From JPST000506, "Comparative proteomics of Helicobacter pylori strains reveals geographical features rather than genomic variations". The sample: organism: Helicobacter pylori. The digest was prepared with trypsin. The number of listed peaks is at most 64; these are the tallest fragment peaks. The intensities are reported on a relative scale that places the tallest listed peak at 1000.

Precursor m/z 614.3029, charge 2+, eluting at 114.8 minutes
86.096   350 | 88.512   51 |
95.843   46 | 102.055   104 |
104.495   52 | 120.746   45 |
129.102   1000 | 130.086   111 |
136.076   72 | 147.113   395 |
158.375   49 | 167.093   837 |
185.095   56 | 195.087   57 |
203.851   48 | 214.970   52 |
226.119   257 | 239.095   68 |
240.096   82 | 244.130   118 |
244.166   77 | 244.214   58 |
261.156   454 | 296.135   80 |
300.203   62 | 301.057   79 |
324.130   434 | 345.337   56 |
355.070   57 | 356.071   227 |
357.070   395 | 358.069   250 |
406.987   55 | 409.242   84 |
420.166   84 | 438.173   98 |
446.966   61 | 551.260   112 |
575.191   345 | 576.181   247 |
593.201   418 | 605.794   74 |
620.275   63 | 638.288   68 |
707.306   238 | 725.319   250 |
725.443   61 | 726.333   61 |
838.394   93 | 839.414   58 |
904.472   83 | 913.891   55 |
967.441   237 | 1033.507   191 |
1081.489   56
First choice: H(cam)ENISSLENK
P(correct): 75%
Other contenders: (cam)-HENISSLENK, 15%
Measured neutral mass: 1226.591 Da
Fragment assignments for the leading candidate: 86.096 is L/I immonium | 102.055 is E immonium | 129.102 is y(1)-H2O | 130.086 is y(1)-NH3 | 147.113 is y(1) | 167.093 is a(1) | 244.130 is y(2)-NH3 | 261.156 is y(2) | 296.135 is a(2) | 324.130 is b(2) | 420.166 is b(3)-H2O | 438.173 is b(3) | 551.260 is b(4) | 605.794 is precursor-NH3²⁺ | 620.275 is b(5)-H2O | 638.288 is b(5) | 707.306 is b(6)-H2O | 725.319 is b(6) | 838.394 is b(7) | 904.472 is y(8) | 967.441 is b(8) | 1033.507 is y(9) | 1081.489 is b(9)